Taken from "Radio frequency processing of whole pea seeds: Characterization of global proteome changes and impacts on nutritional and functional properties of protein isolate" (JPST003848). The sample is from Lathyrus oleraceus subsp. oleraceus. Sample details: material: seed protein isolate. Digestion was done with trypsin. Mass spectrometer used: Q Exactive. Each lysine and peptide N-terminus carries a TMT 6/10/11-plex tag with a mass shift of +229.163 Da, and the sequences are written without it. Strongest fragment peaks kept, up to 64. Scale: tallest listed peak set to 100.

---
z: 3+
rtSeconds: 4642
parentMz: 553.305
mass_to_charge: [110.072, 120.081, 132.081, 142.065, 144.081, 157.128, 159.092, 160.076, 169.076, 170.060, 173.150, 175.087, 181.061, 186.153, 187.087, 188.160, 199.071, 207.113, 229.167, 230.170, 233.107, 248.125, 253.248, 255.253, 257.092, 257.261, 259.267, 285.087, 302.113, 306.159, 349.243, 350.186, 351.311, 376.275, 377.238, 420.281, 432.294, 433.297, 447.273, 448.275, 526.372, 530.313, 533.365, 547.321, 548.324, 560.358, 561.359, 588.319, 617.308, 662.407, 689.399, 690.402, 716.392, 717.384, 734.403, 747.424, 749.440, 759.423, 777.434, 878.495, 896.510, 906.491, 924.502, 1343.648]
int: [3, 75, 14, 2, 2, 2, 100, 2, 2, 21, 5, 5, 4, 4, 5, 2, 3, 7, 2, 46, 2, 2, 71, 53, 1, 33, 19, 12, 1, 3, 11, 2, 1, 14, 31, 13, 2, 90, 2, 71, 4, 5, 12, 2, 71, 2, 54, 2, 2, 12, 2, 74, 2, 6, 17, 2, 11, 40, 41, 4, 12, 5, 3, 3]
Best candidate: FALESFWDGK, secure
Molecular formula: C74[13C]8H118N14[15N]2O20
Cleavages seen: 9 of 9
Residues whose order the peaks leave open: none
Matched peaks:
ion	m/z
Imm-F	120.081
Imm-W	159.092
cleaved tag	230.170
WD internal	302.113
a1	349.243
y1	376.275
b1	377.238
a2	420.281
y2	433.297
b2	448.275
y3-H2O	530.313
a3	533.365
y3	548.324
b3	561.359
a4	662.407
b4	690.402
y4-H2O	716.392
y4	734.403
a5	749.440
b5-H2O	759.423
b5	777.434
a6	896.510
b6-H2O	906.491
b6	924.502